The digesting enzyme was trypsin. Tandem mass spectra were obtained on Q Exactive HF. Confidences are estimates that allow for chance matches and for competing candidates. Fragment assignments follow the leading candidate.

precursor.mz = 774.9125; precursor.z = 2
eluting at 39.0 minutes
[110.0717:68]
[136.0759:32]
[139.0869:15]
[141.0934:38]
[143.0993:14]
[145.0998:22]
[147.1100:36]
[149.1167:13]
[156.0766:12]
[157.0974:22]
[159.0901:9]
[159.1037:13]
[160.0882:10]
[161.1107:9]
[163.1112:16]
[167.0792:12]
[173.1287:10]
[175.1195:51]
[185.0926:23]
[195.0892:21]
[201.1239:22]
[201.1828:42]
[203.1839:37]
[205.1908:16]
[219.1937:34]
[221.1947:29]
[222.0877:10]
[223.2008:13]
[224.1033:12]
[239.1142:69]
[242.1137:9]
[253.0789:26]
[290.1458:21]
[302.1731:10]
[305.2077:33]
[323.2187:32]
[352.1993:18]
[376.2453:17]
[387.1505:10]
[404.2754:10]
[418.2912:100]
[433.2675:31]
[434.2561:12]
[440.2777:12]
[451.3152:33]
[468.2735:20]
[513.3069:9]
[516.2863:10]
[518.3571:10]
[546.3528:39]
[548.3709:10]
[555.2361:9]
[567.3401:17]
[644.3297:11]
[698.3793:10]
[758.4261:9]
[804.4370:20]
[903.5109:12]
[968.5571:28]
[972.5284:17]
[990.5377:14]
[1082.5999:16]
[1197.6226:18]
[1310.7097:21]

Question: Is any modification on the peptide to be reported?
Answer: No, nothing to report.

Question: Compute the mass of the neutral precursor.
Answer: 1547.810 Da [(m/z − 1.00728) × 2].

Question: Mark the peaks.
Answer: {"175.1195": "y1 +R", "516.2863": "y4 +NLN", "758.4261": "y6 +IE", "968.5571": "y8 +PL", "1082.5999": "y9 +N", "1197.6226": "y10 +D", "1310.7097": "y11 +L", "239.1142": "b2 +TH", "352.1993": "b3 +L", "110.0717": "imm(H)"}

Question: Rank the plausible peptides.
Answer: THLDNPLIENLNR
How sure: 0.99

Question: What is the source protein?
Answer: Coiled-coil domain-containing protein (C7M84_005509, A0A423THI2), residues 117 to 129.

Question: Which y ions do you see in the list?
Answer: y1, y4, y6, y8, y9, y10 and y11.

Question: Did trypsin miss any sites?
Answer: None present.